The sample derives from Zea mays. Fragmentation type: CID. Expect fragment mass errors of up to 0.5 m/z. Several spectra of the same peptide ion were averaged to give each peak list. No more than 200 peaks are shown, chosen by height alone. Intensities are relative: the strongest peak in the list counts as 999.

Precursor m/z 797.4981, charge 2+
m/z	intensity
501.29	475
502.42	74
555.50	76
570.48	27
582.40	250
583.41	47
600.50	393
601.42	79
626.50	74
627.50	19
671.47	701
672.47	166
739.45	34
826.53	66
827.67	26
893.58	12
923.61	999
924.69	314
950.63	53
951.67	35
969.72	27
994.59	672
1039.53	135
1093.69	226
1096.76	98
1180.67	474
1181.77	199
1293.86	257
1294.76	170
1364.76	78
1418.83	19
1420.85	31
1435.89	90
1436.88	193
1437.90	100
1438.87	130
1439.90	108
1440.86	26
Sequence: [+229.1629]-ALSVAPSLAGPLLR
Chance of being right: 0.99
Matched intensity: 88%; Order taken from the database: P11-R14
Ion assignments:
  923.61 y(9)
  671.47 b(5)
  994.59 y(10)
  501.29 b(3)
  1180.67 y(12)
  600.50 b(4)
  924.69 y(9) iso1
  1293.86 y(13)
  582.40 b(4)-H2O
  1093.69 y(11)
  1181.77 y(12) iso1
  1294.76 y(13) iso1
  672.47 b(5) iso1
  1039.53 b(9)
  1096.76 b(10)
  601.42 b(4) iso1
  555.50 y(5)
  626.50 y(6)
  502.42 b(3) iso1
  826.53 y(8)
  950.63 b(8)-H2O
  583.41 b(4)-H2O iso1
  951.67 b(8)-H2O iso1
  739.45 y(7)
  827.67 y(8) iso1
  627.50 y(6) iso1